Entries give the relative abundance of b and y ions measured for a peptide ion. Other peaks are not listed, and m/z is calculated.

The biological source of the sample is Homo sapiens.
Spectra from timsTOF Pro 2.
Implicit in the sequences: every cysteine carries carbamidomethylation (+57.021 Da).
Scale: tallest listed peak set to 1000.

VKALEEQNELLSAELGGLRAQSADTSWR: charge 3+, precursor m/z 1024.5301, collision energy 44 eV
361.1983 125 "y2"
541.3344 239 "b5"
549.2780 477 "y4"
798.4356 443 "b7"
902.9504 114 "y17++"
912.4785 466 "b8"
959.4925 114 "y18++"
1016.0345 1000 "y19++"
1026.0602 318 "b19++"
1204.6426 125 "b23++"
1262.1561 239 "b24++"
1266.1279 284 "y23++"
1330.6492 602 "y24++"
1387.1912 239 "y25++"
1422.7097 114 "y26++"

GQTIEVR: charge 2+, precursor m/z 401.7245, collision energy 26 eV
274.1874 703 "y2"
287.1350 238 "b3"
400.2191 257 "b4"
403.2299 772 "y3"
516.3140 931 "y4"
617.3617 1000 "y5"
628.3301 248 "b6"

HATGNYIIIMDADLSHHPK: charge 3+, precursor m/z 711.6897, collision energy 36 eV
367.1725 815 "b4"
481.2154 204 "b5"
605.3154 444 "y5"
615.3028 1000 "b11++"
644.2787 481 "b6"
757.3628 389 "b7"
1019.4905 407 "y9"
1114.5714 204 "b10"
1263.6150 222 "y11"